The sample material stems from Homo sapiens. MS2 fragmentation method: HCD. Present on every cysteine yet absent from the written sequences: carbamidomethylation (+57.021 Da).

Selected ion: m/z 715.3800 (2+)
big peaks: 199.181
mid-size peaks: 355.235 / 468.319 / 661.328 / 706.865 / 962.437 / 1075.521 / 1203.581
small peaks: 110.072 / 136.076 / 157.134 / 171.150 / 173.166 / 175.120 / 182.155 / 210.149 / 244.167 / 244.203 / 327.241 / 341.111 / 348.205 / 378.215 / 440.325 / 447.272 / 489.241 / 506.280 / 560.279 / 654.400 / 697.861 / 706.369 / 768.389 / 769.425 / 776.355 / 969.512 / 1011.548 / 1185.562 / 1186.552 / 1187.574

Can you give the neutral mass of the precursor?
1428.745 Da, obtained as 2 × (m/z − 1.00728).

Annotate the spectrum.
y9 1075.52, y8 962.44, b3 355.24, y6 661.33, prec-NH3^2 706.87, b4 468.32, y7 776.36, a3 327.24, b6 769.43, y1 175.12, y4 489.24, y5 560.28, b5 654.40, prec-H2O^2 706.37, a4 440.33

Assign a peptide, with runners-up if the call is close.
(+42.01)-KLAIWDTAGQER
Estimated probability: 0.98
Other contenders: none close

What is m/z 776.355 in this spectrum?
m/z 776.355 is y7: the last 7 residues (DTAGQER), charge 1+.

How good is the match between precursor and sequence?
The mass error is +6.5 ppm, as the calculated m/z is 715.3753.

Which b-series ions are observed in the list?
b3, b4, b5 and b6.